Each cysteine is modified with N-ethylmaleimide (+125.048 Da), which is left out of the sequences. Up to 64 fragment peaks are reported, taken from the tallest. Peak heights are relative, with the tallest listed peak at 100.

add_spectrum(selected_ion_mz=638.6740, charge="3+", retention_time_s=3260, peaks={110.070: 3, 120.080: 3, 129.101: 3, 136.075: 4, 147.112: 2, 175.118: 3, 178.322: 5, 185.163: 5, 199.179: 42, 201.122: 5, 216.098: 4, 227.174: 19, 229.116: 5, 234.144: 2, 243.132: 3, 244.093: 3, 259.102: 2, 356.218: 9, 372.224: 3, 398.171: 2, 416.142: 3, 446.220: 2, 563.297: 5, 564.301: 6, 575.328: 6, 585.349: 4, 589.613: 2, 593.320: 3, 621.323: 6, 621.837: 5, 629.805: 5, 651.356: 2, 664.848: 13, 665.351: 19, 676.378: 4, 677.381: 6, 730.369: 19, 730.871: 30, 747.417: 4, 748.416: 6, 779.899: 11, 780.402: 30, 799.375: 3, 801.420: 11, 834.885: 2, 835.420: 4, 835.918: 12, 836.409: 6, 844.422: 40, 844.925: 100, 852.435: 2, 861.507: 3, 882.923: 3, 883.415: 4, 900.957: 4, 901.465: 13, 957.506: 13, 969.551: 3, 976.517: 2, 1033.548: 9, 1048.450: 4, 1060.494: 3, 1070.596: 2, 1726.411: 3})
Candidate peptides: {"IIEVMSGNLGVSEGRPQK": 0.99}
Molecular formula: C81H140N24O27S; Theoretical neutral mass: 1913.0040 Da; Precursor mass error: -2.0 ppm; Intensity explained: 42%; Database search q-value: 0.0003; Observed mass: 1913.000 Da; Residues whose order the peaks leave open: V4-M5, G10-V11, S12-E13, G14-R15, P16-Q17
Assignments: 129.101 (y(1)-H2O+), 147.112 (y(1)+), 199.179 (a(2)+), 227.174 (b(2)+), 259.102 (int. SGN), 356.218 (b(3)+), 372.224 (y(3)+), 585.349 (y(5)+), 621.323 (y(12)++), 664.848 (y(13)++), 665.351 (y(13)++ M+1), 730.369 (b(7)+), 779.899 (y(15)++), 801.420 (y(7)+), 835.420 (y(16)-H2O++), 835.918 (y(16)-NH3++), 844.422 (b(8)+), 900.957 (y(17)++), 957.506 (b(9)+), 1070.596 (y(10)+)

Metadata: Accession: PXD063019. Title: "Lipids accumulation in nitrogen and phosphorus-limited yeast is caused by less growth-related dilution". The study covers Yarrowia lipolytica and Rhodotorula toruloides. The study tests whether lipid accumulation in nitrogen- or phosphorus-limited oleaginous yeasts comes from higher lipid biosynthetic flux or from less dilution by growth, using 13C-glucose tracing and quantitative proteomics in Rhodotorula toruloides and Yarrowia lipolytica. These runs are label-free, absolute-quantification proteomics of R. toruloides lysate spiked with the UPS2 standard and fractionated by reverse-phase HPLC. Experimental condition: strain: IFO0880; material: cells; method: label-free data-dependent acquisition, Orbitrap Fusion Lumos. Protease for the digest: trypsin. The method of fragmentation was HCD.